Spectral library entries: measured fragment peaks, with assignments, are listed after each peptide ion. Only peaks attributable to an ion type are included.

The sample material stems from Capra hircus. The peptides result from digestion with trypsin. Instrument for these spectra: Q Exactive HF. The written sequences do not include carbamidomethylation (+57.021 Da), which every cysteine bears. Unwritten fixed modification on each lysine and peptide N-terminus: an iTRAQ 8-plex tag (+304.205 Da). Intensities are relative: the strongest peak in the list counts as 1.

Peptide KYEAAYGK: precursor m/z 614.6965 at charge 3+
136.076/0.914 (immonium Y)
305.208/0.853 (intact tag)
369.255/0.468 (b1++)
451.317/1.000 (y1)
508.336/0.372 (y2)
515.310/0.759 (b3++)
550.827/0.431 (b4++)
586.344/0.338 (b5++)
Confidence: near certain, 99%

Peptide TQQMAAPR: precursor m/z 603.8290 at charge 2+
112.087/0.335 (immonium R-NH3)
158.093/0.181 (y1-NH3)
175.119/0.477 (y1)
255.146/1.000 (y2-NH3)
272.171/0.349 (y2)
406.257/0.207 (b1)
414.246/0.269 (y4)
516.305/0.184 (b2-H2O)
534.313/0.205 (b2)
545.287/0.256 (y5)
594.822/0.163 (precursor-H2O++)
662.368/0.290 (b3)
673.339/0.168 (y6)
793.420/0.184 (b4)
801.406/0.365 (y7)
864.457/0.218 (b5)
Confidence: near certain, 99%

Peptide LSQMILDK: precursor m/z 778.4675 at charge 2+
101.071/0.148 (immonium Q)
305.209/0.460 (intact tag)
347.137/0.129 (int SQM)
390.299/0.167 (a1)
418.293/1.000 (b1)
451.316/0.840 (y1)
487.316/0.146 (b2-H2O)
505.324/0.255 (b2)
566.337/0.177 (y2)
615.375/0.198 (b3-H2O)
633.381/0.651 (b3)
679.430/0.237 (y3)
764.427/0.691 (b4)
877.506/0.341 (b5)
990.578/0.137 (b6)
1105.619/0.228 (b7)
1138.639/0.155 (y7)
Confidence: near certain, 99%

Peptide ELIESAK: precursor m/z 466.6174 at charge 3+
102.055/0.279 (immonium E)
189.087/0.068 (int ES-CO)
217.082/0.066 (int ES)
305.208/0.159 (intact tag)
406.255/0.053 (a1)
434.251/1.000 (b1)
451.314/0.577 (y1)
519.341/0.150 (a2)
522.352/0.121 (y2)
547.335/0.754 (b2)
609.382/0.118 (y3)
660.419/0.150 (b3)
738.423/0.054 (y4)
789.456/0.051 (b4)
Confidence: near certain, 99%

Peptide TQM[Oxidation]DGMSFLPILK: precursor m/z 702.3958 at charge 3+
305.211/0.272 (intact tag)
406.255/0.213 (b1)
451.314/1.000 (y1)
534.318/0.324 (b2)
564.396/0.702 (y2)
677.480/0.183 (y3)
732.380/0.171 (b4-CH4SO)
774.534/0.640 (y4)
853.402/0.533 (b5)
1053.468/0.267 (b7-H2O)
1071.468/0.240 (b7)
Confidence: very likely, 90%

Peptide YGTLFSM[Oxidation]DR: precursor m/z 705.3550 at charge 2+
112.087/0.183 (immonium R-NH3)
136.076/0.092 (immonium Y)
158.092/0.188 (y1-NH3)
175.119/1.000 (y1)
273.120/0.093 (y2-NH3)
290.148/0.137 (y2)
305.211/0.111 (intact tag)
440.279/0.189 (a1)
460.216/0.110 (y4-CH4SO)
468.275/0.285 (b1)
525.293/0.126 (b2)
626.342/0.204 (b3)
673.357/0.394 (precursor-CH4SO++)
720.368/0.117 (y6-CH4SO)
739.425/0.174 (b4)
878.436/0.565 (y8-CH4SO)
Confidence: near certain, 99%